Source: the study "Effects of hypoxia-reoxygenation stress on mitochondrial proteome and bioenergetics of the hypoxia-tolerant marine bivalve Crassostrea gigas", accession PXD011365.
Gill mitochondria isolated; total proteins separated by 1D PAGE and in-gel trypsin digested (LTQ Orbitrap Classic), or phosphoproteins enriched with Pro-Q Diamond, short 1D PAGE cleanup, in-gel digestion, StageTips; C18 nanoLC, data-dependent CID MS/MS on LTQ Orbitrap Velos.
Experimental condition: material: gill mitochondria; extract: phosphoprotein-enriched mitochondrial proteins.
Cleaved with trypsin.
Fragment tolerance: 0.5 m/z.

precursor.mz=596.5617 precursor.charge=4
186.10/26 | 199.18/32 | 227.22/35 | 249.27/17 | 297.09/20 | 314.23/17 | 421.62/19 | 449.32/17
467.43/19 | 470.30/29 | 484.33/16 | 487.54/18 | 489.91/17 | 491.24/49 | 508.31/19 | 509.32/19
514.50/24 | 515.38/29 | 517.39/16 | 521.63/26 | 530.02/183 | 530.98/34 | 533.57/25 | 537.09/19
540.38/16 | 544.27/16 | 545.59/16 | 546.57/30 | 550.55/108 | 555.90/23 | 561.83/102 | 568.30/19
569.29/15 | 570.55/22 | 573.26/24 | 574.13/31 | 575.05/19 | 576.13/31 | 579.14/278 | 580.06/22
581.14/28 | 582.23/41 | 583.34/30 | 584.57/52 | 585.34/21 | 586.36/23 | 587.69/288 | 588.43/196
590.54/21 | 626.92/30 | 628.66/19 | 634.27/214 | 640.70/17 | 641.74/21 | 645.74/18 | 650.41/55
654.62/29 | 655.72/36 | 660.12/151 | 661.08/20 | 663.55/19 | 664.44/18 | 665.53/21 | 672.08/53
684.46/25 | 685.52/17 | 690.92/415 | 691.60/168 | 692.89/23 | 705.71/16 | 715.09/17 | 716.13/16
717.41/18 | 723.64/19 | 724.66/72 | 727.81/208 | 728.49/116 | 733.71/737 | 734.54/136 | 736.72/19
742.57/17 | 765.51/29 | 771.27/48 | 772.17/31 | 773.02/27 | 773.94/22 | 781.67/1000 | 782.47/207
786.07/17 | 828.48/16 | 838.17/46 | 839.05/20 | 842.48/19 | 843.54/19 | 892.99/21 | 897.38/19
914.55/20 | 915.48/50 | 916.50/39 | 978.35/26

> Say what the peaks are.
650.41 → y5
765.51 → y6
530.02 → y9++
892.99 → y16++
634.27 → y17+++
690.92 → y19+++
733.71 → y20+++
186.10 → b2
582.23 → b6-NH3

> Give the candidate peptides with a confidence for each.
1. GQQGLDSRPGESLPPVDFDKLK, probability 0.99

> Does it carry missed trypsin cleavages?
Cleavage was missed after K20, for a total of 1.

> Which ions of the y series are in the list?
y5, y6, y9, y16, y17, y19 and y20.